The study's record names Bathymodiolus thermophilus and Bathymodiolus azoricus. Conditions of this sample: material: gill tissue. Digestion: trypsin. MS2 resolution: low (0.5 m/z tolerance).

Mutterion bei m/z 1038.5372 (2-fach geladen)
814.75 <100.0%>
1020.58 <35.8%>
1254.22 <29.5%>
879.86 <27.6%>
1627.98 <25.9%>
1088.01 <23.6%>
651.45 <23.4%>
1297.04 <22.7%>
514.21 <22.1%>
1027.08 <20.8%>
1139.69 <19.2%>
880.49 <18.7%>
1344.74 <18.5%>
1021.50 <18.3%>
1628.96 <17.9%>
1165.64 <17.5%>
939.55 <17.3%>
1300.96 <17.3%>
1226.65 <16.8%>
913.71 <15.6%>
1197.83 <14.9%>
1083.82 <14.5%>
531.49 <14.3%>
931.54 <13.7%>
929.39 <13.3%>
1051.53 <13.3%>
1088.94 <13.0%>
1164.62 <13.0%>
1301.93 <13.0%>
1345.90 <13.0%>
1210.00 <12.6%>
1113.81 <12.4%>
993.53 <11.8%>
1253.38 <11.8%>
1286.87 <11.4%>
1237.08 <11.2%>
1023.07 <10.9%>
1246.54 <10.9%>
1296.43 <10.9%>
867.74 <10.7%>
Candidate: STEMPSVM[Oxidation]NGLGIVIVSTPK
Confidence in the match: 0.90
PTMs: oxidation on M8
Elemental formula: C89H154N22O30S2
Precursor error: -2.1 ppm
Cleavages seen: 7 of 19
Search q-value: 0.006
Measured neutral mass: 2075.060 Da
Peak identities: 514.21 -> y10(2+), 531.49 -> y5, 814.75 -> y16(2+), 913.71 -> y9, 993.53 -> b9, 1083.82 -> y11, 1197.83 -> y12, 1344.74 -> y13, 1345.90 -> y13 13C, 1627.98 -> y16 or b16-NH3